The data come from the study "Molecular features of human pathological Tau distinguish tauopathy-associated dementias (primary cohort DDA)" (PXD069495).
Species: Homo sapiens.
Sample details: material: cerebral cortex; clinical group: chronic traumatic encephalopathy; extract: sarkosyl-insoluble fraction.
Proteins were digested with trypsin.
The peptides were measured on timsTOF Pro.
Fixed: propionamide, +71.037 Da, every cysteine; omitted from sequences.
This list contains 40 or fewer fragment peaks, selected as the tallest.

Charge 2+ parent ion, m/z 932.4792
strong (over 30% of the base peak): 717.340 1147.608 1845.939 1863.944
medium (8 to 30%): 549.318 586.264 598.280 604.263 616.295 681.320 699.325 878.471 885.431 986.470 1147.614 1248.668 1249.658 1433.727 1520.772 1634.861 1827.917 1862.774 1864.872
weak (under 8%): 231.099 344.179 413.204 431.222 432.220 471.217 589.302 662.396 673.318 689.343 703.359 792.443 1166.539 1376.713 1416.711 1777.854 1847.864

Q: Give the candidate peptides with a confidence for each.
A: TELSGQTPATSELNFLR
Estimated probability: 0.99

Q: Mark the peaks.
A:
b(2): 231.099
b(3): 344.179
b(4)-H2O: 413.204
y(4): 549.318
b(6)-H2O: 598.280
b(6): 616.295
y(5): 662.396
a(7): 689.343
b(7)-H2O: 699.325
b(7): 717.340
y(7): 878.471
b(9): 885.431
b(10): 986.470
y(10): 1147.608
y(11): 1248.668
y(12): 1376.713
y(13)-NH3: 1416.711
y(13): 1433.727
y(14): 1520.772
p: 1863.944

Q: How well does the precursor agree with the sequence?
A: Calculation gives m/z 932.4760, hence an error of +3.5 ppm.

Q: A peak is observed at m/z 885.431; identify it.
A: It is b(9) at m/z 885.431: the first 9 residues (TELSGQTPA), charge 1+.